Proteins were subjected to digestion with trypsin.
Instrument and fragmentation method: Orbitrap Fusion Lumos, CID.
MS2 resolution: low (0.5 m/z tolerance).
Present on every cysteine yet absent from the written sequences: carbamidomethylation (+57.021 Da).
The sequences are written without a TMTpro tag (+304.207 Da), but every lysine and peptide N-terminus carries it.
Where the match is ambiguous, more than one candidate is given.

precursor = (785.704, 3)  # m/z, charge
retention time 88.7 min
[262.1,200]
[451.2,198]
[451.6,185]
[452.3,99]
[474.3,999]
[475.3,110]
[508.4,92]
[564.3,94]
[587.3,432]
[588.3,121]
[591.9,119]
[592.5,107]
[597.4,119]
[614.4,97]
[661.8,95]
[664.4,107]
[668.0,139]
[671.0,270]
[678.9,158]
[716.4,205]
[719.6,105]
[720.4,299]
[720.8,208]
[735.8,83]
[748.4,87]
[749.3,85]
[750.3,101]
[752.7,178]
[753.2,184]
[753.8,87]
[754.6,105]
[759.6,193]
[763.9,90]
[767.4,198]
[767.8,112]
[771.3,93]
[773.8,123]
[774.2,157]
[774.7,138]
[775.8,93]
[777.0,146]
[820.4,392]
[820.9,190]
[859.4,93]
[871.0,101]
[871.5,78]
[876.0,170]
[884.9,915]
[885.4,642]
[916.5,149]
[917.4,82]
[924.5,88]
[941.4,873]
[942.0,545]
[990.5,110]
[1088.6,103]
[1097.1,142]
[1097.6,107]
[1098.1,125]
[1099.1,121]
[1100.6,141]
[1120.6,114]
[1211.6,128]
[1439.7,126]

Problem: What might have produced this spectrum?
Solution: DMLMEGTEEVEAELPDSR
Assignment confidence: 0.99
Other candidates: nothing close

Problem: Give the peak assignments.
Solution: 474.3 y4+ | 884.9 b13++ | 941.4 b14++ | 587.3 y5+ | 820.4 b12++ | 720.4 b10++ | 671.0 b9++ | 716.4 y6+ | 262.1 y2+ | 876.0 b13-H2O++ | 678.9 y12-H2O++ | 916.5 y8+ | 1211.6 b8+ | 1439.7 b10+ | 588.3 y5+ 13C | 475.3 y4+ 13C | 664.4 b3+ | 661.8 b9-H2O++ | 508.4 y9++ | 924.5 b5+ | 917.4 y8+ 13C

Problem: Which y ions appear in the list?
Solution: y2, y4, y5, y6, y8 and y9.

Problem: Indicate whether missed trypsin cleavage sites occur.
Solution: No missed cleavages.

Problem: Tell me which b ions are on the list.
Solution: b3, b5, b8, b9, b10, b12, b13 and b14.